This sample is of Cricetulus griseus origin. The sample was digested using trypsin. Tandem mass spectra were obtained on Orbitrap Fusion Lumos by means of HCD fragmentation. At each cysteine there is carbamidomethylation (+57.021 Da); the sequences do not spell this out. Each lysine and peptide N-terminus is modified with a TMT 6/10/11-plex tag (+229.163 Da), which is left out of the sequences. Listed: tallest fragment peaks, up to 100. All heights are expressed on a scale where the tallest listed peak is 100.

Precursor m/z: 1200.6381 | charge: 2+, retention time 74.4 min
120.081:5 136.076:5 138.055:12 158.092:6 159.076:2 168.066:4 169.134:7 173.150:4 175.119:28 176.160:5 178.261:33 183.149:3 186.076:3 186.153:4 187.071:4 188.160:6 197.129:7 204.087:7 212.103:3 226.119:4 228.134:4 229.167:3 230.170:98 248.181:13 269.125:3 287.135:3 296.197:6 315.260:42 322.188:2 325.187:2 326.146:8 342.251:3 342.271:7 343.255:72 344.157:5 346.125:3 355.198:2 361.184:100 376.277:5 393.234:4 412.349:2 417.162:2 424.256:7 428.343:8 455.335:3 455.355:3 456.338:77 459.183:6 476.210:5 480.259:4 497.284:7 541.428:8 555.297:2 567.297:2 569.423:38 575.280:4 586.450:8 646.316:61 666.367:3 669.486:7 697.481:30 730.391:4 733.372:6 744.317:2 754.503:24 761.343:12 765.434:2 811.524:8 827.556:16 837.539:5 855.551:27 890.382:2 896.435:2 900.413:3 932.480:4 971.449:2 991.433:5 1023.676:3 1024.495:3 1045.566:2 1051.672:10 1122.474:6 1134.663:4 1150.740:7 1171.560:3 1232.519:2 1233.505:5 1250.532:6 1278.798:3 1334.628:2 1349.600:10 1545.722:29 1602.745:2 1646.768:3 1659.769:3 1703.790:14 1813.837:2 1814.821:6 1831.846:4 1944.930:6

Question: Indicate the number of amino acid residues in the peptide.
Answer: Number of residues: 20.

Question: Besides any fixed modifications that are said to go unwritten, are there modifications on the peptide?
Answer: No, there is none to report.

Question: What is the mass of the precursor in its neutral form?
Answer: 2399.262 Da, from (m/z − 1.00728) × 2.

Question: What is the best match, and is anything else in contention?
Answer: ILLQGTPVVQMTEDAVDGER
Confidence: firm, 99%

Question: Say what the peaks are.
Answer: 158.092 is y1-NH3; 159.076 is internal GT; 169.134 is internal PV-CO; 175.119 is y1; 187.071 is internal DA; 197.129 is internal PV; 228.134 is internal VQ; 230.170 is cleaved tag; 287.135 is y2-NH3; 296.197 is internal PVV; 315.260 is a1; 343.255 is b1; 344.157 is y3-NH3; 346.125 is internal TED; 355.198 is internal GTPV; 361.184 is y3; 417.162 is internal TEDA; 424.256 is internal PVVQ; 428.343 is a2; 456.338 is b2; 459.183 is y4-NH3; 476.210 is y4; 541.428 is a3; 555.297 is internal PVVQM; 569.423 is b3; 575.280 is y5; 646.316 is y6; 669.486 is a4; 697.481 is b4; 744.317 is y7-NH3; 754.503 is b5; 761.343 is y7; 827.556 is a6; 837.539 is b6-H2O; 855.551 is b6; 890.382 is y8; 991.433 is y9; 1023.676 is a8; 1051.672 is b8; 1122.474 is y10; 1150.740 is b9; 1232.519 is y11-H2O; 1233.505 is y11-NH3; 1250.532 is y11; 1278.798 is b10; 1349.600 is y12; 1545.722 is y14; 1646.768 is y15; 1703.790 is y16; 1813.837 is y17-H2O; 1814.821 is y17-NH3; 1831.846 is y17; 1944.930 is y18

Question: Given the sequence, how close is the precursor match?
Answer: The deviation from the calculated m/z of 1200.6357 is +2.0 ppm.

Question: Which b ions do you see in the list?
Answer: b1, b2, b3, b4, b5, b6, b8, b9 and b10.

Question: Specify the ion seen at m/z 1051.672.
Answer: The peak at m/z 1051.672 belongs to b8, i.e. the first 8 residues (ILLQGTPV), charge 1+.

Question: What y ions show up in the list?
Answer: y1, y3, y4, y5, y6, y7, y8, y9, y10, y11, y12, y14, y15, y16, y17 and y18.